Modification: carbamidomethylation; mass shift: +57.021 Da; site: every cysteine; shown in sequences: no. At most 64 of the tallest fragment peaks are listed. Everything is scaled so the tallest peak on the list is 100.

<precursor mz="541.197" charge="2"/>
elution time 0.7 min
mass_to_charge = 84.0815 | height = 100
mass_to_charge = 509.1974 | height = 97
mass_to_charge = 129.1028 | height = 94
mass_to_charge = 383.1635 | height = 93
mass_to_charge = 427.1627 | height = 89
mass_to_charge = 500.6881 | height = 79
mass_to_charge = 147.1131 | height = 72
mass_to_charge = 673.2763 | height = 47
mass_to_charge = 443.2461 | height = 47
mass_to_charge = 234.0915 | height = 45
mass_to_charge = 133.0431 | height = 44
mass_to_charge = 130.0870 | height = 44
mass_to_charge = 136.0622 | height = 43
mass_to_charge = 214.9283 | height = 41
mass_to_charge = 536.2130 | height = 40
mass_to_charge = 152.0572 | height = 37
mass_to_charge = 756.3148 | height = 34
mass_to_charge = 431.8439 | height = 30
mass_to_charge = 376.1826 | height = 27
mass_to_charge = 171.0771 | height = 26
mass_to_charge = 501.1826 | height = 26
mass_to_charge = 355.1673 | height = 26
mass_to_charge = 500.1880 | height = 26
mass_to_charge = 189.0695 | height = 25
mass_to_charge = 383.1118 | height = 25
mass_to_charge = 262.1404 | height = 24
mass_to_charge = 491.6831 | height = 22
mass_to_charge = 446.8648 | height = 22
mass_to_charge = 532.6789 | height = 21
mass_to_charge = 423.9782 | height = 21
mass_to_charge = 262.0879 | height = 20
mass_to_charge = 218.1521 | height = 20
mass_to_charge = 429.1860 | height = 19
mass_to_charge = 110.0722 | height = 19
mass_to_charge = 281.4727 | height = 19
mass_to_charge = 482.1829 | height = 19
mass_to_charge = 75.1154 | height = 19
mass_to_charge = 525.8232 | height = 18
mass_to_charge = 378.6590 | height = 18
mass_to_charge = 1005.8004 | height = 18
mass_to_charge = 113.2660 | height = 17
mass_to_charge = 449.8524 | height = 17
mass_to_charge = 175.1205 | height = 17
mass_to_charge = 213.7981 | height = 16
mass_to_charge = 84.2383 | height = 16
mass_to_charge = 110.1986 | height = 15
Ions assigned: {"imm K-NH3": 84.08, "imm H": 110.07, "y1-H2O": 129.10, "y1-NH3": 130.09, "a1": 133.04, "y1": 147.11, "a2": 234.09, "b2": 262.09, "y2": 262.14, "y3": 376.18, "b4-CH4SO": 482.18, "parent-CH4SO++": 509.20, "parent-NH3++": 532.68, "y4": 536.21, "y5": 673.28, "y6-CH4SO": 756.31}
Best candidate: CTM[+15.9949]HCNDK
Probability correct: 0.99
Modifications: oxidation on M3
Elemental formula: C39H64N14O16S3
Theoretical neutral mass: 1080.3787 Da
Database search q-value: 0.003
Source protein: Protein FAM136A (FAM136A, Q96C01)
Protein positions: 82-89
Stretches of unproven order: C1-T2

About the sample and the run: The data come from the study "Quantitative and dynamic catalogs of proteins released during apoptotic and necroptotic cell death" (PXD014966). The origin of the sample is Homo sapiens. The study maps proteins released by human myeloid cells undergoing TNF-induced apoptosis or necroptosis using label-free proteomics in time-course experiments. These runs are total proteomes of cells treated with vehicle, a caspase inhibitor, or TNF plus a SMAC mimetic for 1 to 7 hours. Sample details: time: 7 h; method: label-free. Protease for the digest: trypsin. Peptide fragmentation: HCD.